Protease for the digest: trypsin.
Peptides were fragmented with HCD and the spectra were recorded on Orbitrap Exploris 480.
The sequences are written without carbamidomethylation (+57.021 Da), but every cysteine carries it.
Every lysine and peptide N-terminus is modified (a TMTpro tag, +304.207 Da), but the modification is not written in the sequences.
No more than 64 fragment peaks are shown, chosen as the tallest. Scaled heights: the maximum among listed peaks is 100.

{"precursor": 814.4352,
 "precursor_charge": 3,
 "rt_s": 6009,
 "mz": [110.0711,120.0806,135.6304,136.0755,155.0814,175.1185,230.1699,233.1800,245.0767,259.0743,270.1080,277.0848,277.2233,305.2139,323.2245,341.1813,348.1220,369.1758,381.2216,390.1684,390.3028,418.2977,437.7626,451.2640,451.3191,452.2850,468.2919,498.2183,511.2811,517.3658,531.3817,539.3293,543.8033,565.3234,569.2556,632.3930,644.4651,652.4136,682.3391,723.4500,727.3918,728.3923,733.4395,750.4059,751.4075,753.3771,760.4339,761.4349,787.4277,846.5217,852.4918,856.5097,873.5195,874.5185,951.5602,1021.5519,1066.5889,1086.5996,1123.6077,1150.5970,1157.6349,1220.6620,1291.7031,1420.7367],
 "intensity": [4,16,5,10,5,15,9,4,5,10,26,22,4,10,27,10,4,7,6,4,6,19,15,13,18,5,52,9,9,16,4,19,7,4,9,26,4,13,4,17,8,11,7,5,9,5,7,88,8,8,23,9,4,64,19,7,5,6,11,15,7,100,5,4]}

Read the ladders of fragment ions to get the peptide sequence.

The 3+ precursor ion, m/z 814.4352, has neutral mass 2440.284 Da.

y series, C-terminal residue first, counted from water plus a proton (19.018):
y1 175.1185: +156.1007 = R
y? 468.2919: +293.1734 = a mass that would fit H + R
y? 539.3293: +71.0374 = A
y? 652.4136: +113.0843 = L/I
y? 723.4500: +71.0364 = A
y? 852.4918: +129.0418 = E
y? 951.5602: +99.0684 = V
y? 1066.5889: +115.0287 = D
y? 1123.6077: +57.0188 = G
y? 1220.6620: +97.0543 = P
y? 1291.7031: +71.0411 = A
y? 1420.7367: +129.0336 = E
What is left from the last y ion to MH+: 1020.55 = residues not identified by this step

Beginning at a proton (1.007), read the b ions from the N-terminus:
b1 418.2977: +417.2904 = L/I with the terminal +304.21
b2 517.3658: +99.0681 = V
b3 632.3930: +115.0272 = D
b4 761.4349: +129.0419 = E
b5 874.5185: +113.0836 = L/I
b6 1021.5519: +147.0334 = M(+15.99)
b7 1150.5970: +129.0451 = E

Reading, N- to C-terminus: LVDELM[Oxidation]EAPGDVEALA[293.1734 Da]R (unresolved stretches are given as masses). Leu and Ile weigh the same, so both are written L.

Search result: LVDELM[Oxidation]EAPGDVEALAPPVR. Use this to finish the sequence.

293.1734: PPV, 293.174 by calculation
Calculated mass 2440.284 Da; observed 2440.284 Da.

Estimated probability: 99%
What each peak is:
  175.1185 y1
  468.2919 y4
  539.3293 y5
  652.4136 y6
  723.4500 y7
  852.4918 y8
  951.5602 y9
  1066.5889 y10
  1123.6077 y11
  1220.6620 y12
  1291.7031 y13
  1420.7367 y14
  418.2977 b1
  517.3658 b2
  632.3930 b3
  761.4349 b4
  874.5185 b5
  1021.5519 b6
  1150.5970 b7
  451.2640 y4-NH3
  856.5097 b5-H2O
  1086.5996 b7-CH4SO
  1157.6349 b8-CH4SO
  390.3028 a1
  733.4395 a4
  846.5217 a5
  155.0814 PG internal
  245.0767 DE internal
  259.0743 M[Oxidation]E-H2O internal
  270.1080 PGD internal
  277.0848 M[Oxidation]E internal
  348.1220 M[Oxidation]EA internal
  369.1758 PGDV internal
  390.1684 ELM[Oxidation] internal
  498.2183 PGDVE internal
  569.2556 PGDVEA internal
  305.2139 intact tag